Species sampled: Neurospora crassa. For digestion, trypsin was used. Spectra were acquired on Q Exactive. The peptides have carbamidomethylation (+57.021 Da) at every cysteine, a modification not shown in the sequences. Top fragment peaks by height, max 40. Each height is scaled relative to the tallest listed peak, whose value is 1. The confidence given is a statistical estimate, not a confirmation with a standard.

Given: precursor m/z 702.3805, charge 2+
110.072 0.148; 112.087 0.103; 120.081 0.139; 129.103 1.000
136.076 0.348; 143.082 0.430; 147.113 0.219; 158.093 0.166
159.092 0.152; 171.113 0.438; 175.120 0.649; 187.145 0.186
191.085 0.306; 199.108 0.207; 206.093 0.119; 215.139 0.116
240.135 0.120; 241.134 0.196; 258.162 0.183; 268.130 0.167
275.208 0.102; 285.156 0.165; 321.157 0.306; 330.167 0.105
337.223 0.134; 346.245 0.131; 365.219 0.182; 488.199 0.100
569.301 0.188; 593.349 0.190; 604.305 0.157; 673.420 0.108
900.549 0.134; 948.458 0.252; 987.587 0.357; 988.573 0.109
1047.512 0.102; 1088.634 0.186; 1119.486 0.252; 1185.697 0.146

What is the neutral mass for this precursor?
1402.746 Da, from (m/z − 1.00728) × 2.

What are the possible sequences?
SMPTSGAVDLVAKK (0.99)

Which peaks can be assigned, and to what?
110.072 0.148 ?; 112.087 0.103 ?; 120.081 0.139 ?; 129.103 1.000 y1-H2O
136.076 0.348 ?; 143.082 0.430 ?; 147.113 0.219 y1; 158.093 0.166 ?
159.092 0.152 ?; 171.113 0.438 ?; 175.120 0.649 ?; 187.145 0.186 ?
191.085 0.306 a2; 199.108 0.207 ?; 206.093 0.119 ?; 215.139 0.116 ?
240.135 0.120 ?; 241.134 0.196 ?; 258.162 0.183 ?; 268.130 0.167 ?
275.208 0.102 y2; 285.156 0.165 ?; 321.157 0.306 ?; 330.167 0.105 ?
337.223 0.134 ?; 346.245 0.131 y3; 365.219 0.182 ?; 488.199 0.100 ?
569.301 0.188 ?; 593.349 0.190 y12²⁺; 604.305 0.157 ?; 673.420 0.108 y6
900.549 0.134 y9; 948.458 0.252 ?; 987.587 0.357 y10; 988.573 0.109 ?
1047.512 0.102 ?; 1088.634 0.186 y11; 1119.486 0.252 ?; 1185.697 0.146 y12

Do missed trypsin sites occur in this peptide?
n = 1; after K13.

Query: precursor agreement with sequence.
The theoretical value, m/z 702.3818, yields a relative error of -1.8 ppm.

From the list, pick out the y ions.
y1, y2, y3, y6, y9, y10, y11 and y12.

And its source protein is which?
Phosphoglucomutase (NCU10058, Q7SCJ9), residues 324 to 337.